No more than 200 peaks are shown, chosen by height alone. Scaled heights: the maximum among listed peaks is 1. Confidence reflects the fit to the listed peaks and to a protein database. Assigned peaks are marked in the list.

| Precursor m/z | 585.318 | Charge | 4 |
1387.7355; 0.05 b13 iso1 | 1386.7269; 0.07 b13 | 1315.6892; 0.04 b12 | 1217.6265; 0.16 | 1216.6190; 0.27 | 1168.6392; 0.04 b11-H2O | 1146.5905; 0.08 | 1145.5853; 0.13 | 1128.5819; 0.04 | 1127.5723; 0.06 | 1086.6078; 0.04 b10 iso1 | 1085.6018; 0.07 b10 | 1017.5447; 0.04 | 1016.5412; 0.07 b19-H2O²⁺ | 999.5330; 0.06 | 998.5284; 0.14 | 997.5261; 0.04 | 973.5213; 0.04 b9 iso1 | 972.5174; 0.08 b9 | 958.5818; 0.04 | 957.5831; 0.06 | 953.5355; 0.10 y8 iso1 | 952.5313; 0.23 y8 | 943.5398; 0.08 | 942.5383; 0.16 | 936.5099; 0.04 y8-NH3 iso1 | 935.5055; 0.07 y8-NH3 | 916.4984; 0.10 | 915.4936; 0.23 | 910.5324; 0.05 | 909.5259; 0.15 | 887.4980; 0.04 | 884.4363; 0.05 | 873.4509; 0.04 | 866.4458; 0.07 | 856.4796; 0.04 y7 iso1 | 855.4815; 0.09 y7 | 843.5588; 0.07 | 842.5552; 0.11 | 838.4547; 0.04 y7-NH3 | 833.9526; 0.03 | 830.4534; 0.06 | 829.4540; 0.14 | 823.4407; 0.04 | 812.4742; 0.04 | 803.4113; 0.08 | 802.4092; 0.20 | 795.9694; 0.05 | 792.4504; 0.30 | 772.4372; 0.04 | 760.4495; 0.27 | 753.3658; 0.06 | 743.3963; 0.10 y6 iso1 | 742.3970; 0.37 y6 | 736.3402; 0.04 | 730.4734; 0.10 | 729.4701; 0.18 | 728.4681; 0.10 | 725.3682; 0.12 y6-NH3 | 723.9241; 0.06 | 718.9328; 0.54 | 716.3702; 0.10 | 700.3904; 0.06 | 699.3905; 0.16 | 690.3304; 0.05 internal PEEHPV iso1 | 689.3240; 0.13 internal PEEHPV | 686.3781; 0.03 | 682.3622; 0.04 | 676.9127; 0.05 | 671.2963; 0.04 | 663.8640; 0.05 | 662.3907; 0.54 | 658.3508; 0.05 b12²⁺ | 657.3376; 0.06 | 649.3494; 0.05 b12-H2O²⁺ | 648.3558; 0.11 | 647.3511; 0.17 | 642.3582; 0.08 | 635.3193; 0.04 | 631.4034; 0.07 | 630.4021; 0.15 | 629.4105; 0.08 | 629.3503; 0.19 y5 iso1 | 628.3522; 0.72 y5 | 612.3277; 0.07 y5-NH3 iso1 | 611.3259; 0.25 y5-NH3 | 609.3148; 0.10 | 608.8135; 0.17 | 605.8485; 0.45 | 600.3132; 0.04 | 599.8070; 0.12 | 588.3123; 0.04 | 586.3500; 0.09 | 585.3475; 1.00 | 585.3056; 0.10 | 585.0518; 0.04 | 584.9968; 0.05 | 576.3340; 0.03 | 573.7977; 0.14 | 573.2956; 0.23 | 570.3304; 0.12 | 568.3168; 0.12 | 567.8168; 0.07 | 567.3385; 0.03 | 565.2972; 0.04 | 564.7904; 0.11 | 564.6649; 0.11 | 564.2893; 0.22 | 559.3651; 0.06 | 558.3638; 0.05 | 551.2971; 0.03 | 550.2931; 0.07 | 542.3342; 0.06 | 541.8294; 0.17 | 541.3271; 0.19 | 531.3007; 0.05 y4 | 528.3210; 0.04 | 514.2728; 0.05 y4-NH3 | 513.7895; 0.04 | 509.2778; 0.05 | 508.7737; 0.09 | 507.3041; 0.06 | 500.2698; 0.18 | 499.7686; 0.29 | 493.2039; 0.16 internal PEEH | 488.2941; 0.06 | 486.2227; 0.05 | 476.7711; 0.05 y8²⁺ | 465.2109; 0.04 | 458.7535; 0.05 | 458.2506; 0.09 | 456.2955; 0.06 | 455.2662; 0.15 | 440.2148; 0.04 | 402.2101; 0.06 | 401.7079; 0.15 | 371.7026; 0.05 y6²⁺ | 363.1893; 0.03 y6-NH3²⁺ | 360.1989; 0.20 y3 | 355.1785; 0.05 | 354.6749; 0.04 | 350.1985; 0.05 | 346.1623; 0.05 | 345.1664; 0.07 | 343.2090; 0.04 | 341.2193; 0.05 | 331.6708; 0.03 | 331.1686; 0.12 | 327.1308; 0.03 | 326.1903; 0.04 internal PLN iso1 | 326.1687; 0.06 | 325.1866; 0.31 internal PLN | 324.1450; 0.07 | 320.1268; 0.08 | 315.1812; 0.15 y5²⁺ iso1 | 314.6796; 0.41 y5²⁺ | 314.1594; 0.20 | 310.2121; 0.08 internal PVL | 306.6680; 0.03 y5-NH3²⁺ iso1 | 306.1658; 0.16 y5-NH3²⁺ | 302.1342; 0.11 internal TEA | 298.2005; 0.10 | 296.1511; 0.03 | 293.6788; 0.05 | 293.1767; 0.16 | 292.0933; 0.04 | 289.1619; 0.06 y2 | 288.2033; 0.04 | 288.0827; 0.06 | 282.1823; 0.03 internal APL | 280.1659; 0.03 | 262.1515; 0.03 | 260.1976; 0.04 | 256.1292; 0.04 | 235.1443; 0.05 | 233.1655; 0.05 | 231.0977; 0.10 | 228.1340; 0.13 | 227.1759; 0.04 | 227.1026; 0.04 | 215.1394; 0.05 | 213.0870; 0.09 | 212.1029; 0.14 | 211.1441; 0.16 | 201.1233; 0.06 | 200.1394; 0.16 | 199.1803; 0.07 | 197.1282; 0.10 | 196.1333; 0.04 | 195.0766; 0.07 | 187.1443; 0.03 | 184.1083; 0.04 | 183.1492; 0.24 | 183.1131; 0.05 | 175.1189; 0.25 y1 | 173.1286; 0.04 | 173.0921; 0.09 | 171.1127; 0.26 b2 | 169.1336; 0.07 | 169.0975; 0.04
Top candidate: VAPEEHPVLLTEAPLNPK[Carbamyl]ANR
Confidence in the match: strong, 90%
Modified residues: carbamylation on K18; Chemical formula: C103H168N30O32; Bonds covered: 12 of 20; Neutral mass: 2337.243 Da; Stretches of unproven order: V1-A2, P3-L9, T11-E12

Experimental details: The sample material stems from Homo sapiens. UV crosslinking (600 mJ/cm2), lysis, biotinylated 90-mer DNA probe capture of target RNA on streptavidin beads, tryptic digestion; nanoLC C18 120 min gradient on Q Exactive HF, top-20 DDA; Proteome Discoverer 2.2. Sample details: strain: SH-SY5Y; material: cells; genotype: stably expressing Tau minigene; treatment: Tau minigene pre-mRNA probe pull-down; extract: RNA antisense purification after UV crosslinking. The digest was prepared with trypsin. How were the spectra acquired? On Q Exactive HF, using HCD.